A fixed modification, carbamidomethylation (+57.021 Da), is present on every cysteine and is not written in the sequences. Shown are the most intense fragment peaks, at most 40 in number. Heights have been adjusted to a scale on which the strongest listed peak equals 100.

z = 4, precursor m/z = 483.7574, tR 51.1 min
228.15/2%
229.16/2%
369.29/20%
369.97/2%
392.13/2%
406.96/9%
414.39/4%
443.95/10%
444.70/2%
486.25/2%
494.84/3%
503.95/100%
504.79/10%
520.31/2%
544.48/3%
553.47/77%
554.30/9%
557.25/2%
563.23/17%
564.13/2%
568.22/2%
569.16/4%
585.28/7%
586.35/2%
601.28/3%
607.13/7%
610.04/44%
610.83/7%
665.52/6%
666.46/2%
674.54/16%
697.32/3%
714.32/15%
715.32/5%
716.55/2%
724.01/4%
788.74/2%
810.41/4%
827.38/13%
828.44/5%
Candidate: LNEEVEIVGYREEPKK (confidence 0.99)
Molecular formula: C85H138N22O29
Intensity explained: 80%
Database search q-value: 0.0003
Organism: Mesomycoplasma hyopneumoniae
Measured neutral mass: 1931.000 Da
Order not shown by the fragments: L1-N2, G9-K16
Peaks accounted for:
228.15/2% "b2"
229.16/2% "?"
369.29/20% "y9³⁺"
369.97/2% "?"
392.13/2% "?"
406.96/9% "y10³⁺"
414.39/4% "?"
443.95/10% "?"
444.70/2% "?"
486.25/2% "b4"
494.84/3% "?"
503.95/100% "y8²⁺"
504.79/10% "?"
520.31/2% "?"
544.48/3% "?"
553.47/77% "y9²⁺"
554.30/9% "?"
557.25/2% "?"
563.23/17% "y14-H2O³⁺"
564.13/2% "?"
568.22/2% "b5-NH3"
569.16/4% "?"
585.28/7% "b5"
586.35/2% "b5+i"
601.28/3% "?"
607.13/7% "?"
610.04/44% "y10²⁺"
610.83/7% "?"
665.52/6% "?"
666.46/2% "?"
674.54/16% "y11²⁺"
697.32/3% "b6-NH3"
714.32/15% "b6"
715.32/5% "b6+i"
716.55/2% "?"
724.01/4% "y12²⁺"
788.74/2% "y13²⁺"
810.41/4% "b7-NH3"
827.38/13% "b7"
828.44/5% "b7+i"

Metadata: Organisms in this study: Mesomycoplasma hyopneumoniae 232 and Mycoplasma feriruminatoris. The sample: strain: 232; material: cells; medium: Hayflick medium without glucose with 0.5% sodium pyruvate; time: 48 h growth. The proteins underwent trypsin digestion. The spectra come from LTQ Orbitrap Velos, and fragmentation was by CID. The fragment scans are low resolution (about ±0.5 m/z).